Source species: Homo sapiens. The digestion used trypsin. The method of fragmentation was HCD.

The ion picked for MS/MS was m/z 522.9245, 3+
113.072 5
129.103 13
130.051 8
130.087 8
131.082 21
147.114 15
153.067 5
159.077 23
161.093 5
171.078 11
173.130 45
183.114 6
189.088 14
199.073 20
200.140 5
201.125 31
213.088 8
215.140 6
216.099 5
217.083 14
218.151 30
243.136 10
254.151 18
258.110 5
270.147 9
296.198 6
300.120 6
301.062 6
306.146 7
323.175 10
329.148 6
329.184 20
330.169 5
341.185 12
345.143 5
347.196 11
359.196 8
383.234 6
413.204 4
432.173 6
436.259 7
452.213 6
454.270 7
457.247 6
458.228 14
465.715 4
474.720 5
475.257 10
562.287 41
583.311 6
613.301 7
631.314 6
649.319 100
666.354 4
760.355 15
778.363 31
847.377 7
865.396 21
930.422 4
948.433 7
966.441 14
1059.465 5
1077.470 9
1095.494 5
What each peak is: {"y1 +K": 147.114, "y2 +A": 218.151, "y3 +E": 347.196, "y4 +Q": 475.257, "y5 +S": 562.287, "y6 +S": 649.319, "y7 +E": 778.363, "y8 +S": 865.396, "y9 +T": 966.441, "y10 +E": 1095.494, "b2 +AS": 159.077, "b4 +LS": 359.196, "y1-H2O": 129.103, "y1-NH3": 130.087, "y2-H2O": 200.140, "y2-NH3": 201.125, "y3-H2O": 329.184, "y3-NH3": 330.169, "y4-H2O": 457.247, "y4-NH3": 458.228, "y6-H2O": 631.314, "y7-H2O": 760.355, "y8-H2O": 847.377, "y9-H2O": 948.433, "y9-H2O++": 474.720, "y10-H2O": 1077.470, "b3-H2O": 254.151, "b4-H2O": 341.185, "b5-H2O": 454.270, "b6-H2O": 583.311, "a2": 131.082, "TS-CO internal": 161.093, "TS-H2O internal": 171.078, "TS internal": 189.088, "SE-H2O internal": 199.073, "LE-CO internal": 215.140, "SQ internal": 216.099, "SE internal": 217.083, "LE internal": 243.136, "QE internal": 258.110, "QEA internal": 329.148, "SQE internal": 345.143, "ESSQ internal": 432.173}
Shortlist:
#1 ASLSLETSESSQEAK (near certain)
Modifications: none
Formula: C63H107N17O29
Error: +6.1 ppm
Matched intensity: 79%
From protein: Inositol hexakisphosphate kinase 1 (IP6K1, Q92551)
Location: 136-150
Taxon: Homo sapiens
Observed mass: 1565.752 Da